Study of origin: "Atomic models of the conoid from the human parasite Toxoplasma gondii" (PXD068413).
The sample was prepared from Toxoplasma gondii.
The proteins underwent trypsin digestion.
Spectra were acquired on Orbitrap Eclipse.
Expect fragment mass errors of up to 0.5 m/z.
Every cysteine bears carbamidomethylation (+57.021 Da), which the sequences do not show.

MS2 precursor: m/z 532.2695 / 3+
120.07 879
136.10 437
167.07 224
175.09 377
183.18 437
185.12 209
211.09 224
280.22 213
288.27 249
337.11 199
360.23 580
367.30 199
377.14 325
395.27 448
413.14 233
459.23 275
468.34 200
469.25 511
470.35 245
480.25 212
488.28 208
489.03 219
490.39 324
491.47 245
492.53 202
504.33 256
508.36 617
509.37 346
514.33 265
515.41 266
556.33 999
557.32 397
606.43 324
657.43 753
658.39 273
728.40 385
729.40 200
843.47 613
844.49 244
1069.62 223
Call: LPPSLPFDATSMYR
Probability: 0.99
Competing matches: n/a
Precursor error: +0.3 ppm | Explained intensity: 63% | Bond coverage: 9 of 13 | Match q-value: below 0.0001 | Species: Toxoplasma gondii | Order taken from the database: L1-P2, P3-S4, P6-F7, M12-Y13
Ions assigned: 175.09 (y1), 469.25 (y3), 556.33 (y4), 657.43 (y5), 728.40 (y6), 843.47 (y7), 211.09 (b2), 395.27 (b4), 508.36 (b5), 377.14 (b7^2), 490.39 (b5-H2O), 183.18 (a2), 280.22 (a3), 367.30 (a4), 120.07 (imm. F), 136.10 (imm. Y), 557.32 (y4+i), 658.39 (y5+i), 729.40 (y6+i), 844.49 (y7+i)